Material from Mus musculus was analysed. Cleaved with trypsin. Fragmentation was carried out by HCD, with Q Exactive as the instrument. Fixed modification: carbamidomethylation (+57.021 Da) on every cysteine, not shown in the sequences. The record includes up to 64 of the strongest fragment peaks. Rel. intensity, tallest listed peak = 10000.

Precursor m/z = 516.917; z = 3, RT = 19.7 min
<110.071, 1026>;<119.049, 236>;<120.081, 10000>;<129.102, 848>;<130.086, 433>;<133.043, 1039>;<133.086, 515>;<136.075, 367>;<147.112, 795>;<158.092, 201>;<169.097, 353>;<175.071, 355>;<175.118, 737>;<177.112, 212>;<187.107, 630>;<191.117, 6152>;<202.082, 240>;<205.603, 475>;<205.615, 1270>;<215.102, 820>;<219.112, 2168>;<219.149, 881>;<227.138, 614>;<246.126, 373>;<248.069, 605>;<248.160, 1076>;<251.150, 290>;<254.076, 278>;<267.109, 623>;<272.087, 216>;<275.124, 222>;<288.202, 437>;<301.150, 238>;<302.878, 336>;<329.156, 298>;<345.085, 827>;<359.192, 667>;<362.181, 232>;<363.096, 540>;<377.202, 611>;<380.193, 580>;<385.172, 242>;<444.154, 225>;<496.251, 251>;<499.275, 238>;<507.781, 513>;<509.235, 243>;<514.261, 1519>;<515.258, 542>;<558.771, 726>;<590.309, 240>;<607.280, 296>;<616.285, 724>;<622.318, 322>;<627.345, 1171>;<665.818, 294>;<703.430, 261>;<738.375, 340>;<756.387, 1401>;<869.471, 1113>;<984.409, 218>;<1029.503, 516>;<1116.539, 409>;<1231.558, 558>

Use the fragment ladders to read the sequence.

The precursor ion (m/z 516.917, charge 3+) has a neutral mass of 1547.729 Da.

Reading the y ions from the C-terminus, with water plus a proton (19.018) as the start:
y1 147.112: +128.094 = K
y2 248.160: +101.048 = T
y3 377.202: +129.042 = E
y4 514.261: +137.059 = H
y5 627.345: +113.084 = L/I
y6 756.387: +129.042 = tentatively E
y7 869.471: +113.084 = L/I
y8 1029.503: +160.032 = C(+57.02)
y9 1116.539: +87.036 = S
y10 1231.558: +115.019 = D
Gap from the last y ion to MH+: 317.18 = a gap, left open

From these steps alone: <317.18>DSCL<129.042>LHETK. Leu and Ile weigh the same, so both are written L.

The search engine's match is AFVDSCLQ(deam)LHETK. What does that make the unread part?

Gap 317.18 -> AFV (317.174)
Gap 129.042 -> Q(deam) (129.043)
Peptide mass: 1547.729 Da (calculated).

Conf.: near certain
Fragment matches: 120.081: F immonium; 191.117: a2; 219.112: b2; 514.261: y4; 756.387: y6; 627.345: y5; 869.471: y7; 248.160: y2; 133.043: C(cam) immonium; 110.071: H immonium; 129.102: y1-H2O; 345.085: int. DSC-H2O; 215.102: int. VD; 147.112: y1; 558.771: y9(2+); 616.285: y10(2+); 359.192: y3-H2O; 187.107: int. VD-CO; 267.109: int. HE; 377.202: y3; 248.069: int. SC; 380.193: int. Q(deam)LH; 1231.558: y10; 515.258: y8(2+); 363.096: int. DSC; 1029.503: y8; 130.086: y1-NH3; 1116.539: y9; 738.375: y6-H2O; 607.280: y10-H2O(2+); 665.818: y11(2+); 251.150: int. LH; 496.251: y4-H2O; 509.235: int. Q(deam)LHE